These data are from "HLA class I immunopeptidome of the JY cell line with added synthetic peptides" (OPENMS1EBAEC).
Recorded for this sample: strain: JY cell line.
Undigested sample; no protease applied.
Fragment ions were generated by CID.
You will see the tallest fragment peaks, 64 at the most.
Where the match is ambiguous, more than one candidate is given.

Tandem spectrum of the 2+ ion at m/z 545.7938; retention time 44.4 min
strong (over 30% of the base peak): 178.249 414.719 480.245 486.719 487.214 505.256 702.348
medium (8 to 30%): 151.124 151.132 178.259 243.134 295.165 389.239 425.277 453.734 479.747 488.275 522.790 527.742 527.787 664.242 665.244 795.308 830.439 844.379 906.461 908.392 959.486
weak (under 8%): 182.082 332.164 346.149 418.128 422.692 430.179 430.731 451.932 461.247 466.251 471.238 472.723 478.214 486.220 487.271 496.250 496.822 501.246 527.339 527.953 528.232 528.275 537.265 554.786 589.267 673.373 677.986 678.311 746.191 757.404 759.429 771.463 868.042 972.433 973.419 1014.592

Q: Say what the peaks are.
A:
mz,ion
389.24,y3
759.43,y6
906.46,y7
453.73,y7²⁺
332.16,b3
589.27,b5
702.35,b6
830.44,b7
959.49,b8
480.25,b8²⁺
243.13,y2-H2O
471.24,b8-H2O²⁺

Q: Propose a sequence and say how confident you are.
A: AIM[+15.9949]EQLKEL
Est. probability: 0.98